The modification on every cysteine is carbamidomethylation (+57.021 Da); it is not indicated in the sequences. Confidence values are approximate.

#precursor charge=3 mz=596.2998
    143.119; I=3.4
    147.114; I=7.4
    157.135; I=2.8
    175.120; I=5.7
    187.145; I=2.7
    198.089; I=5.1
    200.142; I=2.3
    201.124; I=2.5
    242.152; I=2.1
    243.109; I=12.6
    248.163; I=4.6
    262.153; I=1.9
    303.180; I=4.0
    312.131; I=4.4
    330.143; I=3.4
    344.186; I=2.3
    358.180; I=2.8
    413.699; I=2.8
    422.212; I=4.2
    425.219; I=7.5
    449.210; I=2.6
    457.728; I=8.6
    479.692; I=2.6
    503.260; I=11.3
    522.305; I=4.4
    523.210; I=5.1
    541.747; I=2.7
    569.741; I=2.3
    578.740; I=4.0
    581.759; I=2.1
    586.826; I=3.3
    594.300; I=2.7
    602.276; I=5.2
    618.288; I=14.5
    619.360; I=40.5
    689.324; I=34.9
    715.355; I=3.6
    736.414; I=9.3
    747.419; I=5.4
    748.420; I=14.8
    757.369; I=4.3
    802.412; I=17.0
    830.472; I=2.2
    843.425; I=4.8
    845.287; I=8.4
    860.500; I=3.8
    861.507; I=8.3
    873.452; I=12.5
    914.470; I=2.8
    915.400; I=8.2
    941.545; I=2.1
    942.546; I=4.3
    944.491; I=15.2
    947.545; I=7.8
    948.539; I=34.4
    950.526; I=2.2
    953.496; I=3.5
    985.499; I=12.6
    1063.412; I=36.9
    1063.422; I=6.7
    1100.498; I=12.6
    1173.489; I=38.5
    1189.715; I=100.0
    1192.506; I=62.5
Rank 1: KQCANLQAAIADAEQR
Confidence: confident
Modifications: only the fixed ones | Molecular formula: C72H123N25O26S | Error: -0.9 ppm | Cleavages seen: 10 of 15 | Precursor neutral mass: 1785.878 Da | Order not shown by the fragments: K1-N5, A13-E14
Interpreted peaks:
- 175.120: y1 +R
- 303.180: y2 +Q
- 503.260: y4 +AE
- 618.288: y5 +D
- 689.324: y6 +A
- 802.412: y7 +I
- 873.452: y8 +A
- 944.491: y9 +A
- 602.276: b5
- 715.355: b6 +L
- 358.180: b6++
- 843.425: b7 +Q
- 422.212: b7++
- 914.470: b8 +A
- 457.728: b8++
- 985.499: b9 +A
- 757.369: y14-NH3++
- 413.699: b7-NH3++
- 449.210: b8-NH3++

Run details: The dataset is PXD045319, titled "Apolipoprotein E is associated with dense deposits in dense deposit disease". Sample origin: Homo sapiens. Experimental condition: material: laser-microdissected glomeruli (FFPE kidney biopsy); clinical group: dense deposit disease. Protease for the digest: trypsin.